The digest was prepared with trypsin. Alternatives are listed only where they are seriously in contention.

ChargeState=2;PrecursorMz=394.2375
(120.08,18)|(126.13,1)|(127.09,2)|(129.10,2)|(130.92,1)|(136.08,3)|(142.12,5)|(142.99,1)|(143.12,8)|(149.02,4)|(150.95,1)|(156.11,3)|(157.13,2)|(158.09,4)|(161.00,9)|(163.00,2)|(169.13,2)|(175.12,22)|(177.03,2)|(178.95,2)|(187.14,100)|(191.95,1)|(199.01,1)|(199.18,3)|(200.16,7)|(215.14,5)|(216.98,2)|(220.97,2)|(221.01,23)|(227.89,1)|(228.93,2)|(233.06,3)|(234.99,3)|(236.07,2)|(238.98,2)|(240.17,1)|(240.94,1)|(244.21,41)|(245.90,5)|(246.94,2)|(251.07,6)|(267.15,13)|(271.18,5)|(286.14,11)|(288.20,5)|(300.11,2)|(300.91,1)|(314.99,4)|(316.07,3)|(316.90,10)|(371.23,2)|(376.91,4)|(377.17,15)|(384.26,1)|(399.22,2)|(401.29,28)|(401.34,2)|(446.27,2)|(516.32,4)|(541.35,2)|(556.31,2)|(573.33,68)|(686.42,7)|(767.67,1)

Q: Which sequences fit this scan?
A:
* TLGDLIR (confidence 0.98)

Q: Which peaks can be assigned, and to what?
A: 158.09 y1-NH3; 175.12 y1; 187.14 a2; 215.14 b2; 271.18 y2-NH3; 286.14 internal LGD; 288.20 y2; 384.26 y3-NH3; 399.22 internal LGDL; 401.29 y3; 516.32 y4; 556.31 y5-NH3; 573.33 y5; 686.42 y6

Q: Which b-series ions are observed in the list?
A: b2.

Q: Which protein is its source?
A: AP-3 complex subunit delta (PTSG_05451, F2UB91, Salpingoeca rosetta), residues 5 to 11; number of other genes with the same peptide: 1.